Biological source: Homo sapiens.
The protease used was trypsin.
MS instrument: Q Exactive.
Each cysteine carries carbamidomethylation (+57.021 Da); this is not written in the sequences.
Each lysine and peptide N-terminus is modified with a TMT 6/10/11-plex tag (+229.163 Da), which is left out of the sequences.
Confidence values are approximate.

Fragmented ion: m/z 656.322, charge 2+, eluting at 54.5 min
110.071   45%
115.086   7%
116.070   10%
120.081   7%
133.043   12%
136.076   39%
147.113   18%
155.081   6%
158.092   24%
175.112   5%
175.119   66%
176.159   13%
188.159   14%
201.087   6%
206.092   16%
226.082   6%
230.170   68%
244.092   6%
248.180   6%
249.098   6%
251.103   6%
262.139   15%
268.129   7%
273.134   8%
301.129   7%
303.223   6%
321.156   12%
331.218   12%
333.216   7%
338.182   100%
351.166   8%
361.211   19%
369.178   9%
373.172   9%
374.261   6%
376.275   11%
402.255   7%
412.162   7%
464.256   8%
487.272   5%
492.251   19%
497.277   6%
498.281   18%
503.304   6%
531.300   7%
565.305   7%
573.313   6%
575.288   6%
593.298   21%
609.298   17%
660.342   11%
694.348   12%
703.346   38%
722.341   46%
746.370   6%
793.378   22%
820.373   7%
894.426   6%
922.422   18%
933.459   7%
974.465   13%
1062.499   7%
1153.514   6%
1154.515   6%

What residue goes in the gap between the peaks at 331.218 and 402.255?
A gap of 71.037 fits alanine (A), residue mass 71.037.

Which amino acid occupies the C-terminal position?
R = arginine.

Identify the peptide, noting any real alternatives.
1. TAEGDVGDYR (confident, 99%)

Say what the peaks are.
y2: 338.182
intact tag: 230.170
y1: 175.119
imm Y: 136.076
b5: 703.346
y1-NH3: 158.092
y5: 609.298
b8: 974.465
y2-NH3: 321.156
b1: 331.218
b2: 402.255
b3: 531.300
a3: 503.304
a2: 374.261
a1: 303.223

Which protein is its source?
GDNF-inducible zinc finger protein 1 (GZF1, Q9H116), residues 250 to 259.

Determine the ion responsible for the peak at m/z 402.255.
m/z 402.255 = b2; the first 2 residues (TA), charge 1+.

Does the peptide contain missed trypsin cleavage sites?
Missed cleavages: none.

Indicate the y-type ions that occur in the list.
y1, y2 and y5.